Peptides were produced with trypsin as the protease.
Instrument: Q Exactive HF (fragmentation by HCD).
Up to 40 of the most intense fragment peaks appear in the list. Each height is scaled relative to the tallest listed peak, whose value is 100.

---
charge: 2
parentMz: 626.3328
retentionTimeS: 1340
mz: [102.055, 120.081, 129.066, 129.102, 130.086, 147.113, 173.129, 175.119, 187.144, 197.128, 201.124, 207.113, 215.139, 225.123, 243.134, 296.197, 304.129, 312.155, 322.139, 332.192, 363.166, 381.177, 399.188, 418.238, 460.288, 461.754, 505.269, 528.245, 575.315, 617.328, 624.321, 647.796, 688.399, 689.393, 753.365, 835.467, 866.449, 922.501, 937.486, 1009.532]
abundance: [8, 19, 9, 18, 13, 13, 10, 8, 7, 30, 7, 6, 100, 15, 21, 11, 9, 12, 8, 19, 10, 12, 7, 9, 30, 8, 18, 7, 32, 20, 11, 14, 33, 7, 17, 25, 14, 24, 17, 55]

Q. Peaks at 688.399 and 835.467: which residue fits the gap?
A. A residue mass of 147.068, that of phenylalanine (F), matches the observed gap of 147.068.

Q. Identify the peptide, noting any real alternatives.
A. ELSSFIDKGQK [firm, 99%]

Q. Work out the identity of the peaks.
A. 215.139 a2; 1009.532 y9; 688.399 y6; 575.315 y5; 460.288 y4; 835.467 y7; 922.501 y8; 243.134 b2; 617.328 parent-H2O++; 120.081 immonium F; 332.192 y3; 505.269 y9++; 129.102 y1-H2O; 225.123 b2-H2O; 147.113 y1; 130.086 y1-NH3; 312.155 b3-H2O; 173.129 internal LS-CO; 304.129 internal SSF-H2O; 418.238 y7++; 461.754 y8++; 102.055 a1; 322.139 internal SSF; 399.188 b4-H2O; 201.124 internal LS